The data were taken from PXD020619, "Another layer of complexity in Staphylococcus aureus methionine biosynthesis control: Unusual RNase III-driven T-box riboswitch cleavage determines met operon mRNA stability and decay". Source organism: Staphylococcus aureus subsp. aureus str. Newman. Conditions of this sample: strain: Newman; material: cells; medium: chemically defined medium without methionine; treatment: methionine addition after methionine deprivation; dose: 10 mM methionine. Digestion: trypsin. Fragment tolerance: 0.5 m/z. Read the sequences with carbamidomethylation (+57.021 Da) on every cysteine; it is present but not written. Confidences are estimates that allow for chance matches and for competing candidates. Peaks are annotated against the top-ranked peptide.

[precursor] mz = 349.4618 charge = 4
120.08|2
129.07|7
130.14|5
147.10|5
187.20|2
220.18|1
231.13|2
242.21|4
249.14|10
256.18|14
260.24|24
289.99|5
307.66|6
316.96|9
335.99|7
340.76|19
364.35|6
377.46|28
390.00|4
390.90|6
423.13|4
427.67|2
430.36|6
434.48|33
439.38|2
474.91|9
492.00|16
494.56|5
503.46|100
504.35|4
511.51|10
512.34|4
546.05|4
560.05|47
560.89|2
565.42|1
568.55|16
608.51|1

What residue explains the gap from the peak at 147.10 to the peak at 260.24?
Taking the difference yields 113.14, in agreement with leucine or isoleucine (L/I), residue mass 113.08.

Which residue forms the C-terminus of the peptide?
Lysine, K.

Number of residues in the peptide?
The peptide is 12 residues long.

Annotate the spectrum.
mz,ion
147.10,y(1) +K
260.24,y(2) +I
187.20,y(3)++ +I
430.36,y(4) +G
434.48,y(8)++
492.00,y(9)++ +D
568.55,b(10)++
129.07,y(1)-H2O
249.14,b(2)-NH3
120.08,imm. F

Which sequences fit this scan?
KHFDLRPAGIIK (0.99)

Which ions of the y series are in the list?
y1, y2, y3, y4, y8 and y9.

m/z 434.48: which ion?
What appears at m/z 434.48 is y(8)++, namely the last 8 residues (LRPAGIIK), charge 2+.

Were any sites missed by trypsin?
1 left uncut: after K1.

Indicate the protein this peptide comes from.
S-adenosylmethionine synthase (metK, A6QHX0), residues 345 to 356.